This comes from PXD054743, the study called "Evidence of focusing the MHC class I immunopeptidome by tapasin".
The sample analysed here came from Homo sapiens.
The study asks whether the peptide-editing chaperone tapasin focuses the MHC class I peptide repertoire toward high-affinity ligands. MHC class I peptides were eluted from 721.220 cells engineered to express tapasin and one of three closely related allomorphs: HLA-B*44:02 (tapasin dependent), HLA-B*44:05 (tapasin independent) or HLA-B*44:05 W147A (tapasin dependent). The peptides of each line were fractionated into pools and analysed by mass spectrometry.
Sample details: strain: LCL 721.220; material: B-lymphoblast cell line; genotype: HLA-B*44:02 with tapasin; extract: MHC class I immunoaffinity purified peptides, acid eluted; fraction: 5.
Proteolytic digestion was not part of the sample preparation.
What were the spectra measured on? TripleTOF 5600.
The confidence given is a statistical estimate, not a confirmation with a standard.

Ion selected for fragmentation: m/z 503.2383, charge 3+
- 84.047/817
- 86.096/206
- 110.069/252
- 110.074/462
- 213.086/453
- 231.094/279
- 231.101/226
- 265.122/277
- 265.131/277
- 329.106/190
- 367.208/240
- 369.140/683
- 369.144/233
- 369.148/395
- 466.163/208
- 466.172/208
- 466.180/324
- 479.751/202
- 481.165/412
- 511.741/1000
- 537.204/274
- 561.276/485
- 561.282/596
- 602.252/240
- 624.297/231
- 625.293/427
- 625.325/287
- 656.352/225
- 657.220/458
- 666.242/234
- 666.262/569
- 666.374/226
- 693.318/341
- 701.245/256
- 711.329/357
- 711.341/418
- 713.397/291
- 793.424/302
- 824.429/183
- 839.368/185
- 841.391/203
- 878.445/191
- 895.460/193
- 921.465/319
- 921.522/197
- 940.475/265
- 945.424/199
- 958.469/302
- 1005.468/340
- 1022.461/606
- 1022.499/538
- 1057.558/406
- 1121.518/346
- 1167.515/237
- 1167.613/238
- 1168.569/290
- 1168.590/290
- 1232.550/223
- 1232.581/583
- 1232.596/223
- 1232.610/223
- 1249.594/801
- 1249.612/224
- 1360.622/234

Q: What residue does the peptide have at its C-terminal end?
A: Y = tyrosine.

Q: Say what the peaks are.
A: 466.172 = y3 +HM(ox)Y, 537.204 = y4 +A, 666.262 = y5 +E, 1022.461 = y8 +RSL, 511.741 = y8^2+, 1121.518 = y9 +V, 561.276 = y9^2+, 1249.594 = y10 +Q, 625.293 = y10^2+, 602.252 = y5-CH4SO, 958.469 = y8-CH4SO, 1232.581 = y10-NH3, 1360.622 = y11-H2O, 369.140 = b3-H2O, 624.297 = b5-H2O, 711.341 = b6-H2O, 824.429 = b7-H2O, 231.101 = a2, 86.096 = Imm-L/I, 110.069 = Imm-H

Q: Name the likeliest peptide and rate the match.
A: EEQVRSLEAHM(ox)Y 99%